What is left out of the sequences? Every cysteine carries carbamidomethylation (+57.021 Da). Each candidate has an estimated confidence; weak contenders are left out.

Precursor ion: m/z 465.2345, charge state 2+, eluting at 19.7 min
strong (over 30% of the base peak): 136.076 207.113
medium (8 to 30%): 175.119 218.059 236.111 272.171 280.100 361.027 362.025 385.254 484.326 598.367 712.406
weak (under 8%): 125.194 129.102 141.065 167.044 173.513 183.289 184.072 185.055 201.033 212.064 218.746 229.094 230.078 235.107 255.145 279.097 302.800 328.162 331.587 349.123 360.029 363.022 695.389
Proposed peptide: GCNNVLPR
Assignment confidence: 99%
Runners-up: -
Modifications: only the fixed ones
Calculated mass: 928.4549 Da
Matched intensity: 34%
Cleavages seen: 6 of 7
Protein's organism: Planoprotostelium fungivorum
Stretches of unproven order: G1-C2
Ions assigned: 175.119 y1 | 218.059 b2 | 255.145 y2-NH3 | 272.171 y2 | 328.162 internal NNV | 385.254 y3 | 484.326 y4 | 598.367 y5 | 695.389 y6-NH3 | 712.406 y6

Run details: The protease here was trypsin. Instrument: Q Exactive HF.